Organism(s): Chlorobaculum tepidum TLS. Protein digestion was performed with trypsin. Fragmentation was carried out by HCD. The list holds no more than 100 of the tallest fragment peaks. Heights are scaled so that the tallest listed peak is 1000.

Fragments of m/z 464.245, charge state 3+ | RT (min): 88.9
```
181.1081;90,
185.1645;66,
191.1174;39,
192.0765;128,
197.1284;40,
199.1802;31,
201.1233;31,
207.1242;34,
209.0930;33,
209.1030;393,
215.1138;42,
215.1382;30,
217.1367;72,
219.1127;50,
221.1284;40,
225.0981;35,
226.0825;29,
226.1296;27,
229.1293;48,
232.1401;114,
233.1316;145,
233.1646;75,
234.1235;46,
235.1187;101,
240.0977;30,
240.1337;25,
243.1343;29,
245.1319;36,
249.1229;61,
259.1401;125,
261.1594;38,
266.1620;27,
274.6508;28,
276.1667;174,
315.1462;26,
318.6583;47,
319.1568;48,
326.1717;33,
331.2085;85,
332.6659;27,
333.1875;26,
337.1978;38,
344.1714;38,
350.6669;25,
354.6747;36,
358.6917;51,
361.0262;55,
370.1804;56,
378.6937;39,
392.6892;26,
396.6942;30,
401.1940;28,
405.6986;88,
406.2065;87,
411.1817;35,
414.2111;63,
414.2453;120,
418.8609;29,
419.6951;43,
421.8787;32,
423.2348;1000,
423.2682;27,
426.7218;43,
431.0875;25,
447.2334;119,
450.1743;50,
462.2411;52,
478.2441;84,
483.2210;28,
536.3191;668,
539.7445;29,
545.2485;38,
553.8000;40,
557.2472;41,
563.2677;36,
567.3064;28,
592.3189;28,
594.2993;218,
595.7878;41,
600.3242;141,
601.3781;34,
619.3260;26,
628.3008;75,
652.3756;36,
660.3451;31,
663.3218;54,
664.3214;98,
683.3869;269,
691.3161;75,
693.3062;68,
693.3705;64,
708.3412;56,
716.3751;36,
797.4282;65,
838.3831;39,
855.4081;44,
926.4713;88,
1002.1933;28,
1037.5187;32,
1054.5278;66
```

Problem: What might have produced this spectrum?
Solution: AHKQENFLFTR (confident)

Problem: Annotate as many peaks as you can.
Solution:
  276.1667 y2
  423.2348 y3
  536.3191 y4
  683.3869 y5
  797.4282 y6
  926.4713 y7
  1054.5278 y8
  660.3451 y10 2+
  209.1030 b2
  337.1978 b3
  233.1316 b4 2+
  594.2993 b5
  708.3412 b6
  354.6747 b6 2+
  855.4081 b7
  259.1401 y2-NH3
  406.2065 y3-NH3
  691.3161 b6-NH3
  838.3831 b7-NH3
  419.6951 b7-NH3 2+
  181.1081 a2
  221.1284 internal FT-CO
  233.1646 internal FL-CO
  249.1229 internal FT
  261.1594 internal FL
  266.1620 internal HK

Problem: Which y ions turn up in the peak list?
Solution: y2, y3, y4, y5, y6, y7, y8 and y10.

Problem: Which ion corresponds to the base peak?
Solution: Identity of m/z 423.2348: y3 - the last 3 residues (FTR), charge 1+.

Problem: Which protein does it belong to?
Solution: Phosphomethylpyrimidine synthase (thiC, Q8KCH9), residues 317 to 327.

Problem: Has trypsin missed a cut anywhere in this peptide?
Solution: Total missed: 1 (after K3).